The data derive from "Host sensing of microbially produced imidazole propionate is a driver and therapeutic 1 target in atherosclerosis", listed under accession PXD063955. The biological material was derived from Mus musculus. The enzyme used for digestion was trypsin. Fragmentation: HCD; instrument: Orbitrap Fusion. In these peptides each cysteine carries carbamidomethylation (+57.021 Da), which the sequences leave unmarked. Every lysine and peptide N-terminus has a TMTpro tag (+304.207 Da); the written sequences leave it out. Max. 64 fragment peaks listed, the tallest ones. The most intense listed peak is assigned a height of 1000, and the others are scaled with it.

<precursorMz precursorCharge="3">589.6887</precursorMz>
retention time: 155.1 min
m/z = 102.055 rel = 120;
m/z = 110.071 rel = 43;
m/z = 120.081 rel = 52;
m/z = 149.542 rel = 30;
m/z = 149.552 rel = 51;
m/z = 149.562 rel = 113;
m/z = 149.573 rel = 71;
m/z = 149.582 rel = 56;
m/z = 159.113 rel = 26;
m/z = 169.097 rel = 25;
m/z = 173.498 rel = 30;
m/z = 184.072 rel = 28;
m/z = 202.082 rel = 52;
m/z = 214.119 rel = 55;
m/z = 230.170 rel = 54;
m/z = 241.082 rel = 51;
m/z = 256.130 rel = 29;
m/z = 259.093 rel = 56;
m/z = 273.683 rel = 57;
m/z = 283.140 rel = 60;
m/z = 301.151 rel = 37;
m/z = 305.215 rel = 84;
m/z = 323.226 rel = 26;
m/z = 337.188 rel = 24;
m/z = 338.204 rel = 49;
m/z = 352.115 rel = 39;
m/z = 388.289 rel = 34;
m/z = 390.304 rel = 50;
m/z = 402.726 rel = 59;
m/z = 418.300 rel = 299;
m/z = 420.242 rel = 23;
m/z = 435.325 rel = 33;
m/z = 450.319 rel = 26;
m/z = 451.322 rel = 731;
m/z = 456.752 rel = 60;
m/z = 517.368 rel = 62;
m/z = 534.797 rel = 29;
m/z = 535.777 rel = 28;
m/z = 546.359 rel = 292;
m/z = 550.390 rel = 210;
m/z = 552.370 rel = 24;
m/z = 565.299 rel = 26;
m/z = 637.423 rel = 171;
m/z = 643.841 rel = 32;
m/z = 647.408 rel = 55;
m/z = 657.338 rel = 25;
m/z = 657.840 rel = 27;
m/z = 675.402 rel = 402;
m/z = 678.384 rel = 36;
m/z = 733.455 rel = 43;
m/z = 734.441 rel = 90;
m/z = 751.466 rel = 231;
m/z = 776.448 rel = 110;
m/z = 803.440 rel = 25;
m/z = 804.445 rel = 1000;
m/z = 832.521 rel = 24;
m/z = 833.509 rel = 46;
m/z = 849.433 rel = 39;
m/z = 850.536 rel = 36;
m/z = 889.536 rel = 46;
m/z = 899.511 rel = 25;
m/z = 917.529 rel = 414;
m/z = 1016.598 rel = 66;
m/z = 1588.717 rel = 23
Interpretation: LQEEIVNSVK [99%]
Modifications: only the fixed ones
Elemental formula: C66[13C]14H137N15[15N]4O24
Monoisotopic mass: 1766.0435 Da
Error: +0.4 ppm
Bond coverage: 9 of 9
From protein: Iron-sulfur clusters transporter ABCB7, mitochondrial (Abcb7, Q61102)
Residues: 736-745
Residues whose order the peaks leave open: none
Fragment assignments:
mz,ion
102.055,immonium E
184.072,int NS-H2O
202.082,int NS
214.119,int VN
241.082,int EE-H2O
259.093,int EE
283.140,int VNS-H2O
301.151,int VNS
305.215,cleaved tag
390.304,a1
418.300,b1
451.322,y1
546.359,b2
550.390,y2
637.423,y3
647.408,a3
675.402,b3
733.455,y4-H2O
734.441,y4-NH3
751.466,y4
776.448,a4
804.445,b4
832.521,y5-H2O
833.509,y5-NH3
850.536,y5
889.536,a5
899.511,b5-H2O
917.529,b5
1016.598,b6